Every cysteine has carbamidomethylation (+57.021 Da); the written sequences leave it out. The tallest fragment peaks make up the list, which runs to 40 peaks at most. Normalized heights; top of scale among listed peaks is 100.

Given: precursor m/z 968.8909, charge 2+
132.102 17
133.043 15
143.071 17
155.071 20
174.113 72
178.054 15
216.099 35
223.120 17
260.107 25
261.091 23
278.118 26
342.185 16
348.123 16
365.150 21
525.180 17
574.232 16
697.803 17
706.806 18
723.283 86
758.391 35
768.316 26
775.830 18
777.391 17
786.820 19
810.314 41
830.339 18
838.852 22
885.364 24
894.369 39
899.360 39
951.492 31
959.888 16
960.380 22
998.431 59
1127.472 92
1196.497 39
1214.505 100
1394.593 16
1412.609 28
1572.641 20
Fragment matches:
| m/z | ion |
|---|---|
| 133.043 | imm C(cam) |
| 216.099 | internal SQ |
| 260.107 | y2-H2O |
| 261.091 | y2-NH3 |
| 278.118 | y2 |
| 342.185 | b3 |
| 348.123 | y3-NH3 |
| 365.150 | y3 |
| 525.180 | y4 |
| 574.232 | internal PTCSQ |
| 697.803 | b12-H2O^2 |
| 706.806 | b12^2 |
| 723.283 | y6 |
| 768.316 | b6 |
| 786.820 | b13^2 |
| 810.314 | y7 |
| 830.339 | b14^2 |
| 885.364 | b15-H2O^2 |
| 894.369 | b15^2 |
| 899.360 | b7 |
| 959.888 | parent-H2O^2 |
| 960.380 | parent-NH3^2 |
| 998.431 | b8 |
| 1127.472 | b9 |
| 1196.497 | b10-H2O |
| 1214.505 | b10 |
| 1394.593 | b12-H2O |
| 1412.609 | b12 |
| 1572.641 | b13 |
Proposed sequence: MPICEHMVESPTCSQM (almost certain)
PTMs: only the fixed ones; Calculated mass: 1935.7657 Da; Mass error: +0.8 ppm; Bond coverage: 10 of 15; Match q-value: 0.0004; Organism: Homo sapiens; Order not shown by the fragments: M1-I3, C4-H6, P11-T12

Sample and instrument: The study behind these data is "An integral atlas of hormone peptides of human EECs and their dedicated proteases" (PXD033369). The sample was sourced from Homo sapiens. These are peptides measured without any protease digest. Which instrument? Orbitrap Exploris 480.